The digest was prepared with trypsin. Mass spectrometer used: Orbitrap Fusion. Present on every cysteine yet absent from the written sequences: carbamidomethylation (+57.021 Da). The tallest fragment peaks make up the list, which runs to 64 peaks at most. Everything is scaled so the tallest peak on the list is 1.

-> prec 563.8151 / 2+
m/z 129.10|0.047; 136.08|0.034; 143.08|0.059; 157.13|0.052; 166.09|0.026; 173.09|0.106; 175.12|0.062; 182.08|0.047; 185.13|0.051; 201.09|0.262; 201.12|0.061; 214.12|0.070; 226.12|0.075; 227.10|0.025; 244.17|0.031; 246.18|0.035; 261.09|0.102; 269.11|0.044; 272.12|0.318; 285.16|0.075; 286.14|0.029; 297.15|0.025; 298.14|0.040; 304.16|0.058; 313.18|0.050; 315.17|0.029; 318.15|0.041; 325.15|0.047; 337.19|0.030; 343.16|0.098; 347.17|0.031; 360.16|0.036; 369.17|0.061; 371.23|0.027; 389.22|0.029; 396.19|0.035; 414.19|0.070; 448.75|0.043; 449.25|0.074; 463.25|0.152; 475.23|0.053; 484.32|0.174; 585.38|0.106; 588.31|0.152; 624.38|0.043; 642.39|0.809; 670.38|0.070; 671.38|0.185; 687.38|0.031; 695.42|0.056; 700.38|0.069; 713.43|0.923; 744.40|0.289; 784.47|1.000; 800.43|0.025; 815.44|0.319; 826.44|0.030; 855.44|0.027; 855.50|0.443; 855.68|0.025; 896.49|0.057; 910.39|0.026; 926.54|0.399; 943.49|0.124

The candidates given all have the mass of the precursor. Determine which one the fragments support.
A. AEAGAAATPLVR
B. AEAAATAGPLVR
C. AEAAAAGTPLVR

C = AEAAAAGTPLVR. b and y ions matched: 7 for A, 10 for B and 12 for C.

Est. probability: 99%
Peak annotations: 784.47 [y8] | 713.43 [y7] | 642.39 [y6] | 855.50 [y9] | 926.54 [y10] | 272.12 [b3] | 201.09 [b2] | 484.32 [y4] | 173.09 [a2] | 585.38 [y5] | 343.16 [b4] | 285.16 [internal AAAA] | 214.12 [internal AAA] | 414.19 [b5] | 175.12 [y1] | 143.08 [internal AA] | 695.42 [y7-H2O] | 313.18 [y6-NH3++] | 325.15 [b4-H2O] | 624.38 [y6-H2O] | 396.19 [b5-H2O] | 315.17 [a4]